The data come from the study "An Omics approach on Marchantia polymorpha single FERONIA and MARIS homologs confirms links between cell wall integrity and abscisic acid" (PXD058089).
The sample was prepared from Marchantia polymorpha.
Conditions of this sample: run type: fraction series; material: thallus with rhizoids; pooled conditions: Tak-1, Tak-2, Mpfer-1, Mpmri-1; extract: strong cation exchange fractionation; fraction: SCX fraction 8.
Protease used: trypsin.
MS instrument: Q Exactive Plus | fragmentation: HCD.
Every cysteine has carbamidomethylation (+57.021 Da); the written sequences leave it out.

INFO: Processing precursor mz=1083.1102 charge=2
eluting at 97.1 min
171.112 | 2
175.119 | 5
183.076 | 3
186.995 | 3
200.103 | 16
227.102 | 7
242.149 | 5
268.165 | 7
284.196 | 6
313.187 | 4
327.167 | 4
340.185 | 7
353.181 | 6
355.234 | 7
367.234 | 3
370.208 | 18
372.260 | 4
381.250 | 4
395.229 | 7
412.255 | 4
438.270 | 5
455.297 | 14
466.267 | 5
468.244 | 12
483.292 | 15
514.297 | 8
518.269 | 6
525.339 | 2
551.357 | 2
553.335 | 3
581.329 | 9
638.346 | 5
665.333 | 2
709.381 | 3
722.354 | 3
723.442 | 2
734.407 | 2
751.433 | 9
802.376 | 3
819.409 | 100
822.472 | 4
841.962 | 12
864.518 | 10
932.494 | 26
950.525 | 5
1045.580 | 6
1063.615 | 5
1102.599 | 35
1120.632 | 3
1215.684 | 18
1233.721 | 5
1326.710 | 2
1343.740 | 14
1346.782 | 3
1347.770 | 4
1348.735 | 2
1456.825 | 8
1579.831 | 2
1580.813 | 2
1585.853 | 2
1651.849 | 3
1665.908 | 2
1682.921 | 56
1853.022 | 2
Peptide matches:
  AQLGLPELQLGIIPGFGGTQR: high
Modifications: none
Molecular formula: C98H161N27O28
Error: +2.5 ppm
Matched intensity: 85%
Bond coverage: 16 of 20
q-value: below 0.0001
Precursor neutral mass: 2164.206 Da
Stretches of unproven order: A1-Q2, G17-Q20
Peak labels:
171.112,LG internal
175.119,y1
183.076,b2-NH3
200.103,b2
227.102,PE internal
242.149,QL internal
268.165,GLP internal
284.196,LGL internal
313.187,b3
340.185,LPE internal
353.181,b4-NH3
355.234,LQL internal
370.208,b4
381.250,LGLP internal
412.255,QLGL internal
455.297,a5
466.267,b5-NH3
468.244,PELQ internal
483.292,b5
518.269,y5
581.329,PELQL internal
638.346,PELQLG internal
665.333,y6
709.381,b7
722.354,y7
802.376,y8-NH3
819.409,y8
822.472,b8
841.962,y16²⁺
932.494,y9
950.525,b9
1045.580,y10
1063.615,b10
1102.599,y11
1120.632,b11
1215.684,y12
1233.721,b12
1326.710,y13-NH3
1343.740,y13
1456.825,y14
1585.853,y15
1665.908,y16-NH3
1682.921,y16
1853.022,y18